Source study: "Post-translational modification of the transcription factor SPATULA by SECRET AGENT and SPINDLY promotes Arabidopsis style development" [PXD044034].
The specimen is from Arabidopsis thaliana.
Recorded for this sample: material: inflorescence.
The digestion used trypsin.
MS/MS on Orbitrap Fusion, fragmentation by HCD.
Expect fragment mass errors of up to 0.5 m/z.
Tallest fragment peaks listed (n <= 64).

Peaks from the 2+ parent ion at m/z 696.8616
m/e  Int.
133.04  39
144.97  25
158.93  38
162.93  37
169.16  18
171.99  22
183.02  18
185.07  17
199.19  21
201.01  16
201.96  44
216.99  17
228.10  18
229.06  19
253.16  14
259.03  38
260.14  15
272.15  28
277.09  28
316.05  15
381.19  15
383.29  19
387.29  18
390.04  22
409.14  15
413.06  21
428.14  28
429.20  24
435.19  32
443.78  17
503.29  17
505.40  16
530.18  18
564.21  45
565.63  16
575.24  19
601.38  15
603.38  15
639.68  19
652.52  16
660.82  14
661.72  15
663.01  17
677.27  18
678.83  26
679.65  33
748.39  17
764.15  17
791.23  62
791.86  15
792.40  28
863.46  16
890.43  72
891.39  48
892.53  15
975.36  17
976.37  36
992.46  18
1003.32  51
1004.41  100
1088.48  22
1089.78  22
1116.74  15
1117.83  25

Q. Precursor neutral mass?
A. The m/z less the proton mass (1.00728), all multiplied by 2, is 1391.709 Da.

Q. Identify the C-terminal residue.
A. Serine, S.

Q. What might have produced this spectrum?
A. RVGDFSEVLIGGGS (confidence 99%)

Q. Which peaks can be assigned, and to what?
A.
144.97  y2-H2O
162.93  y2
201.96  y3-H2O
228.10  a2
259.03  y4-H2O
277.09  y4
390.04  y5
428.14  b4
503.29  y6
575.24  b5
791.23  b7
890.43  b8
891.39  b8 13C
975.36  a9
1003.32  b9
1088.48  a10

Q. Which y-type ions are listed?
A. y2, y4, y5 and y6.